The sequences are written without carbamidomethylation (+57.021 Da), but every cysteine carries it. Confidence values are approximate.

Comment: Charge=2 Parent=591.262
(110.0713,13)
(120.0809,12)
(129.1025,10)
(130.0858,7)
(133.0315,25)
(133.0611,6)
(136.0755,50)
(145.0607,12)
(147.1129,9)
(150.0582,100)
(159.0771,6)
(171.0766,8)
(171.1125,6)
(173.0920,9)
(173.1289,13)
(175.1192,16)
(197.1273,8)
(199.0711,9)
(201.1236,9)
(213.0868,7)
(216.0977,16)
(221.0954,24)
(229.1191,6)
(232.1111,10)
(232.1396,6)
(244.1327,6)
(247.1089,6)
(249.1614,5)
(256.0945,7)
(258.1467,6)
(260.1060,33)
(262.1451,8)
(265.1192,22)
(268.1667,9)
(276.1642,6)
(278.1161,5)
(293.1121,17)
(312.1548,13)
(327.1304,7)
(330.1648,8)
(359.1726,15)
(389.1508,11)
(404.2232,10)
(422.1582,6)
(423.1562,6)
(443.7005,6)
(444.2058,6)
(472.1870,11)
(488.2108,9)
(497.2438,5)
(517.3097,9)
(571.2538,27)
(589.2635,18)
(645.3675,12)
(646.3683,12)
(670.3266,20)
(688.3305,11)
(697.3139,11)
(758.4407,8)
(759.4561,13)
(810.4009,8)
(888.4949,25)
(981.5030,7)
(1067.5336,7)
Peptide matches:
#1 VCVETVESGAM 0.99
Molecular formula: C47H80N12O19S2; Calculated mass: 1180.5104 Da; Explained intensity: 39%; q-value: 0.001; Organism: Homo sapiens; Observed mass: 1180.509 Da; Stretches of unproven order: V1-C2, E7-S8
Assigned peaks: y1 = 150.0582, y2 = 221.0954, y3 = 278.1161, b2 = 260.1060, b3 = 359.1726, b4 = 488.2108, b5 = 589.2635, b6 = 688.3305, b5-H2O = 571.2538, b6-H2O = 670.3266, a2 = 232.1111, internal-SGA = 216.0977, internal-VET-H2O = 312.1548, internal-VET = 330.1648, internal-CVE = 389.1508

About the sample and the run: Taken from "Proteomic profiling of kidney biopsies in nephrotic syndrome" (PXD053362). The origin of the sample is Homo sapiens. Recorded for this sample: material: laser-microdissected kidney biopsy tissue (FFPE); clinical group: idiopathic nephrotic syndrome. Digest: trypsin. Which instrument and fragmentation? Orbitrap Exploris 480 and HCD.